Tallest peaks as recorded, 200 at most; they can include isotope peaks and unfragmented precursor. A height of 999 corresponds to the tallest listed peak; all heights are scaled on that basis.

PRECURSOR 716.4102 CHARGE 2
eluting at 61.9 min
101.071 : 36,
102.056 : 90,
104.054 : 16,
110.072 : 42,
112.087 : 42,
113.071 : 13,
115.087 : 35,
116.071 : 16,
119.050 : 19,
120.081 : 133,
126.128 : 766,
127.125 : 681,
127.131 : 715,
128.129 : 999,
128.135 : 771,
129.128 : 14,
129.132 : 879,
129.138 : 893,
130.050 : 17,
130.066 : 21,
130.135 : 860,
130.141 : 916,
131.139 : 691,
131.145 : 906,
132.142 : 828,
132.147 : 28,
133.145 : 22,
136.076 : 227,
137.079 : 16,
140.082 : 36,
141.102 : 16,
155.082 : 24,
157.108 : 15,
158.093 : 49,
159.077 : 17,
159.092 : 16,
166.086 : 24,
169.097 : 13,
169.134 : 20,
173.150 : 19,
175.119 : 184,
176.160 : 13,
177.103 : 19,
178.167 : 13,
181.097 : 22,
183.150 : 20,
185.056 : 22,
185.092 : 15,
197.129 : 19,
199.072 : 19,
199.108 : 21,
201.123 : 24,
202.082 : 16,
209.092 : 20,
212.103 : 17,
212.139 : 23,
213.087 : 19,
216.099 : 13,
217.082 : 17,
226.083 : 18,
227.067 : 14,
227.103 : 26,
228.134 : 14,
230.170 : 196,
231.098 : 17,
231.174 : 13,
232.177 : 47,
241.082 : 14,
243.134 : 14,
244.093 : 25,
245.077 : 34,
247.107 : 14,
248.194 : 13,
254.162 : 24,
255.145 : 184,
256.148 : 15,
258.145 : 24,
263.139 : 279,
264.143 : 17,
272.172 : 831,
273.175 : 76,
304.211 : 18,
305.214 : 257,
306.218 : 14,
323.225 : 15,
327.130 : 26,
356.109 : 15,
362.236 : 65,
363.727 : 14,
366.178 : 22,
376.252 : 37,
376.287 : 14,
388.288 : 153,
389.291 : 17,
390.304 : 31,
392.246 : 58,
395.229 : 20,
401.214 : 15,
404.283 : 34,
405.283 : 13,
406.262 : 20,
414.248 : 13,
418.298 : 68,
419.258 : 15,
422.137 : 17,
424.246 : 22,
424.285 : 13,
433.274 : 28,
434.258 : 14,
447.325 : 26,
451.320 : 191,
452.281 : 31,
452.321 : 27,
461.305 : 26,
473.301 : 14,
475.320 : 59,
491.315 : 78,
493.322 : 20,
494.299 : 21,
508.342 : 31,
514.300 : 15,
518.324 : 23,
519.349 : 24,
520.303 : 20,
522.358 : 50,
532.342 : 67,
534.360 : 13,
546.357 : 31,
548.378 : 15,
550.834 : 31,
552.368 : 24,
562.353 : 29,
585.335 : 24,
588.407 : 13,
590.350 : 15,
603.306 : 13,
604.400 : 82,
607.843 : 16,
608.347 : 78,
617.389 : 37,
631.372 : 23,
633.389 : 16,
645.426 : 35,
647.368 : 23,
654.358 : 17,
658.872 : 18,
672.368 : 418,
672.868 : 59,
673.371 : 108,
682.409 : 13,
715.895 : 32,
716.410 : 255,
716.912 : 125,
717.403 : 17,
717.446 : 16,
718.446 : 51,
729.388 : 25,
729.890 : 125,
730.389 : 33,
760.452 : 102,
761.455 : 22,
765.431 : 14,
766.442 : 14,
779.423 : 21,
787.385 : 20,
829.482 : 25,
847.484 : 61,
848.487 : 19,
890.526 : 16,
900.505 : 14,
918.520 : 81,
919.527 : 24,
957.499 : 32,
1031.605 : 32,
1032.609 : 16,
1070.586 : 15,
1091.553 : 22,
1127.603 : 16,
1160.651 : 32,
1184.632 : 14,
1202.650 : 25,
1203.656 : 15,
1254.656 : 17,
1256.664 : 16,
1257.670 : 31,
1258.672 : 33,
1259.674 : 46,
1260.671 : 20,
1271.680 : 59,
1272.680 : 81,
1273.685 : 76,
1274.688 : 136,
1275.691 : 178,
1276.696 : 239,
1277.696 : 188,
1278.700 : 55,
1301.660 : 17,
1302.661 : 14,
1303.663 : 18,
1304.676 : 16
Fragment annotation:
y1: 175.119
y2: 272.172
y3: 401.214
y4: 514.300
y5: 585.335
y6: 672.368
y9: 957.499
y10: 1070.586
b1: 362.236
b2: 475.320
b3: 532.342
b4: 645.426
b5: 760.452
b6: 847.484
b7: 918.520
b8: 1031.605
b9: 1160.651
y1-H2O: 157.108
y1-NH3: 158.093
y2-H2O: 254.162
y2-NH3: 255.145
y6-H2O: 654.358
b7-H2O: 900.505
a2: 447.325
a7: 890.526
precursor^2: 716.410
Imm-E: 102.056
Imm-R-NH3: 112.087
cleaved tag: 305.214
reporter ion: 126.128
reporter ion: 127.125
reporter ion: 127.131
reporter ion: 128.129
reporter ion: 128.135
reporter ion: 129.128
reporter ion: 129.132
reporter ion: 129.138
reporter ion: 130.135
reporter ion: 130.141
reporter ion: 131.139
reporter ion: 131.145
reporter ion: 132.142
reporter ion: 132.147
reporter ion: 133.145
y2-NH3 13C: 256.148
y2 13C: 273.175
cleaved tag 13C: 306.218
y6 13C: 673.371
precursor^2 13C: 716.912
b5 13C: 761.455
b6 13C: 848.487
b7 13C: 919.527
b8 13C: 1032.609
Ranked matches:
#1 (+304.21)-GLGLDSALEPR	firm, 99%
Mods: a TMTpro tag on the N-terminus | Chemical formula: C56[13C]7H107N15[15N]2O20 | Precursor mass error: +0.3 ppm | Bonds covered: 10 of 10 | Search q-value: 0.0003 | Measured neutral mass: 1430.806 Da | Residues whose order the peaks leave open: none

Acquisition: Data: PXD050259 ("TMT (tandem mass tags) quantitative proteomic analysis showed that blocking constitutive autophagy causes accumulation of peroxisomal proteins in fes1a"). The sample analysed here came from Arabidopsis thaliana. Conditions of this sample: material: seedlings; medium: MS solid medium. The peptides result from digestion with trypsin. Tandem mass spectra were obtained on Q Exactive HF by means of HCD fragmentation.